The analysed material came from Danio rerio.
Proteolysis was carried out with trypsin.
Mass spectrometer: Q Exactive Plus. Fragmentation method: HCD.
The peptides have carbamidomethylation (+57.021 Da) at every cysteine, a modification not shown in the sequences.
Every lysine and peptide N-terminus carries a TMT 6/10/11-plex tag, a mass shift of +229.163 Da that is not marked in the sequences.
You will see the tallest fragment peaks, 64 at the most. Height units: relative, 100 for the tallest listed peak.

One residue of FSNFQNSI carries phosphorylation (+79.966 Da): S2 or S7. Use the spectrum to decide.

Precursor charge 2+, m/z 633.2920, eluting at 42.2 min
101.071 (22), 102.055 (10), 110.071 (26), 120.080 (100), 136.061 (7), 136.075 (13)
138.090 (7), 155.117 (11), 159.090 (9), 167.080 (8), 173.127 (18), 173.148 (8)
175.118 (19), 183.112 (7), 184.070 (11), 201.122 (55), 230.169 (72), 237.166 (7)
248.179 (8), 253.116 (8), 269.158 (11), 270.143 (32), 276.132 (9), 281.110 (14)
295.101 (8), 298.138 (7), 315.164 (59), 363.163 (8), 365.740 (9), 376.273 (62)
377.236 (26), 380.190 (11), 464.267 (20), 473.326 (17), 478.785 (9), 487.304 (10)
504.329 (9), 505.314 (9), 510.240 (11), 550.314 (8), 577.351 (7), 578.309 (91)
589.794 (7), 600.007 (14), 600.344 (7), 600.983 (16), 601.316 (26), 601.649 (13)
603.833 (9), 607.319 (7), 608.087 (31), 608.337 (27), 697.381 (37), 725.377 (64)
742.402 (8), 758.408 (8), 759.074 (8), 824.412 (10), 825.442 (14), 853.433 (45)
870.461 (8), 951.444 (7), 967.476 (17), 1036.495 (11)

With the modification at S7, the peptide reads FSNFQNS[+79.9663]I. The modification must be on S7, not on S2, to fit b3+ at 578.309, b4+ at 725.377 and b5+ at 853.433.

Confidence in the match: firm
Peak annotations:
| m/z | ion |
|---|---|
| 377.236 | b1+ |
| 464.267 | b2+ |
| 578.309 | b3+ |
| 725.377 | b4+ |
| 853.433 | b5+ |
| 967.476 | b6+ |
| 201.122 | y2-H3PO4+ |
| 315.164 | y3-H3PO4+ |
| 1036.495 | b7-H3PO4+ |
| 550.314 | a3+ |
| 697.381 | a4+ |
| 825.442 | a5+ |
| 101.071 | Q immonium |
| 120.080 | F immonium |
| 230.169 | tag ion |